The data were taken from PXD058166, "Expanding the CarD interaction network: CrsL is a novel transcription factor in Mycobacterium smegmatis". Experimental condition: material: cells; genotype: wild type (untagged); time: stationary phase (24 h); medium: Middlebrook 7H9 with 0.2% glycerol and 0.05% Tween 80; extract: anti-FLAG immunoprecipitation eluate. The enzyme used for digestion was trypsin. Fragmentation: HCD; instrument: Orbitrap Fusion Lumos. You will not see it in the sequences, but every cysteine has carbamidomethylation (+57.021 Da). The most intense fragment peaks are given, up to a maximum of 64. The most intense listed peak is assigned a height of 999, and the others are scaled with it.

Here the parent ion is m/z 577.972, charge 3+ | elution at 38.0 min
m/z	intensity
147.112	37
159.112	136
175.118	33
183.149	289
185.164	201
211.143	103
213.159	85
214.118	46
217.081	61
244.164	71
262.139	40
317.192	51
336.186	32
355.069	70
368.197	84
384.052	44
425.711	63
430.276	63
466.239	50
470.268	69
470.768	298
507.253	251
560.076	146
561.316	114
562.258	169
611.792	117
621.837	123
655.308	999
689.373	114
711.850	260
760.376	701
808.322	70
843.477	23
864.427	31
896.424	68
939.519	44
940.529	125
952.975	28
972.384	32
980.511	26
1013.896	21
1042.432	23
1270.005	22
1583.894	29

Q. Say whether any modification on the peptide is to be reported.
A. Modifications to report: none.

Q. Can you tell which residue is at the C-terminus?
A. Residue: arginine (R).

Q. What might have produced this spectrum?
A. {"VLPISVSADDEFRQR": 0.99}

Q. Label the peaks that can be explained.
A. 175.118 is y1, 183.149 is LP-CO internal, 185.164 is a2, 211.143 is LP internal, 213.159 is b2, 368.197 is y5 2+, 425.711 is y6 2+, 507.253 is y13 3+, 562.258 is y9 2+, 611.792 is y10 2+, 655.308 is y11 2+, 711.850 is y12 2+, 760.376 is y13 2+